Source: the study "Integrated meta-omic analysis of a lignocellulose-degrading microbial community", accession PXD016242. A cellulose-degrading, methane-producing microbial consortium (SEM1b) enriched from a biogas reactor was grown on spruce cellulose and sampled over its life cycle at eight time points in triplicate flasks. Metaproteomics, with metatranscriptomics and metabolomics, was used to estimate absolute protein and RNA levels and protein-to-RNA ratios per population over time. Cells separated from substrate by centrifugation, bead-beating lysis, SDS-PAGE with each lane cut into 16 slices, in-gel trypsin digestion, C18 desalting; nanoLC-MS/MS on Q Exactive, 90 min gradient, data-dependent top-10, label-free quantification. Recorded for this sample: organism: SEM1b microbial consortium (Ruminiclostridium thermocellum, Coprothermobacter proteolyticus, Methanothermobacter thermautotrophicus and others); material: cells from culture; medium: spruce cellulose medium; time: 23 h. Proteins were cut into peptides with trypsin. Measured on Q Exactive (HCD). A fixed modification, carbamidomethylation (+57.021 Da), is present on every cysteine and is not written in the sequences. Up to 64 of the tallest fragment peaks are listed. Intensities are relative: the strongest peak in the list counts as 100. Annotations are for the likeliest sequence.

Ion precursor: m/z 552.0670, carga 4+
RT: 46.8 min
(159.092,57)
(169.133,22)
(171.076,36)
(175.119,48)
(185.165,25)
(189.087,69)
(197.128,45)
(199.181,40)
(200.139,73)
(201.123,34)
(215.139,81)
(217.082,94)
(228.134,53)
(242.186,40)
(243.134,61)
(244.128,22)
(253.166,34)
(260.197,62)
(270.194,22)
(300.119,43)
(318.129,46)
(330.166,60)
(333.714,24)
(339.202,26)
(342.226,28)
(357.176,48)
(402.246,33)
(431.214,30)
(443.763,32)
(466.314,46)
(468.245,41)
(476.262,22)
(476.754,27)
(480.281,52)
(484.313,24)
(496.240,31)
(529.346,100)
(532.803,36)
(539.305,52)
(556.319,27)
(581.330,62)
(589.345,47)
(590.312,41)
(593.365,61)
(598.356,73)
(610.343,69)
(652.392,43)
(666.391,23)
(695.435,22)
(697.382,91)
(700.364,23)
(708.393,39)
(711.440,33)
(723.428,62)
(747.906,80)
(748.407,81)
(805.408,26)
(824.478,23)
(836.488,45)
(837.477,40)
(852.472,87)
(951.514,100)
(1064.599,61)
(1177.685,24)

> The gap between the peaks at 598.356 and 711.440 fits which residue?
Spacing 113.084 -> leucine or isoleucine (L/I), residue mass 113.084.

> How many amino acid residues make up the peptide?
It has 19 residues.

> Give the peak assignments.
951.514 is y(8) | 697.382 is y(12)++ | 748.407 is y(13)++ iso1 | 747.906 is y(13)++ | 598.356 is b(5) | 260.197 is y(2) | 581.330 is b(5)-NH3 | 593.365 is y(5) | 1064.599 is y(9) | 330.166 is internal-SEL | 480.281 is y(4) | 357.176 is internal-IEN | 589.345 is y(10)++ | 318.129 is internal-TSE | 836.488 is y(7) | 300.119 is internal-TSE-H2O | 242.186 is b(2) | 708.393 is y(6) | 532.803 is y(9)++ | 711.440 is b(6) | 431.214 is internal-ITSE | 1177.685 is y(10) | 484.313 is b(4) | 169.133 is b(3)-H2O++ | 476.262 is y(8)++

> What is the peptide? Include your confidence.
IKIENITSELIDKDIGYIK
Probability correct: 0.99
Next best: -

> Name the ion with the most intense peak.
The ion y(8) accounts for m/z 951.514: the last 8 residues (DKDIGYIK), charge 1+.

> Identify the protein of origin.
Carboxyl-terminal protease (Cthe_1857, A3DGJ9, Acetivibrio thermocellus), residues 222 to 240.

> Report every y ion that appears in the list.
y2, y4, y5, y6, y7, y8, y9, y10, y12 and y13.